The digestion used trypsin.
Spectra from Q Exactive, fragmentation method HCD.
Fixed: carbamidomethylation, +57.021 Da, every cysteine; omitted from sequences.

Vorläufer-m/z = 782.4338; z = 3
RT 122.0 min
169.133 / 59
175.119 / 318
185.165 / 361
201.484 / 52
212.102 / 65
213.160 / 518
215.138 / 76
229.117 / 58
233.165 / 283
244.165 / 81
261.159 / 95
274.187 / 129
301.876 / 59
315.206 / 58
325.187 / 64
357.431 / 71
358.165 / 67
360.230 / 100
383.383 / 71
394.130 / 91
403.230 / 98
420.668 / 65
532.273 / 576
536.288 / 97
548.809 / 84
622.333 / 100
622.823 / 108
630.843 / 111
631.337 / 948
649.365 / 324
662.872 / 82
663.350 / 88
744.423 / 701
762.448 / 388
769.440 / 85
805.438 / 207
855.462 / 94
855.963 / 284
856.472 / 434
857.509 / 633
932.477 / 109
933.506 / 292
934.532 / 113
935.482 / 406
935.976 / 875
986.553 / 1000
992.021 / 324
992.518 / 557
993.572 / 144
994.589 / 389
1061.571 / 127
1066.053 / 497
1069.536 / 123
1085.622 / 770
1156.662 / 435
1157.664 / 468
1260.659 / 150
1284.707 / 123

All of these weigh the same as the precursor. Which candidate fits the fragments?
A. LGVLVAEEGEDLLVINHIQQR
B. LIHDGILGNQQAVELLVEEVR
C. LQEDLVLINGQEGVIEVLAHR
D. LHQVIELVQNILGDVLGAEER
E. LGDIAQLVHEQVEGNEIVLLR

LIHDGILGNQQAVELLVEEVR, option B.

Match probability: 0.99
Explained peaks: 175.119 y1; 185.165 internal LV-CO; 213.160 internal LV; 229.117 internal VE; 274.187 y2; 325.187 b6++; 403.230 y3; 532.273 y4; 536.288 b5; 622.333 b12-NH3++; 630.843 b12++; 631.337 y5; 649.365 b6; 744.423 y6; 762.448 b7; 857.509 y7; 933.506 b9; 986.553 y8; 1061.571 b10; 1085.622 y9; 1156.662 y10; 1157.664 y10 M+1; 1260.659 b12; 1284.707 y11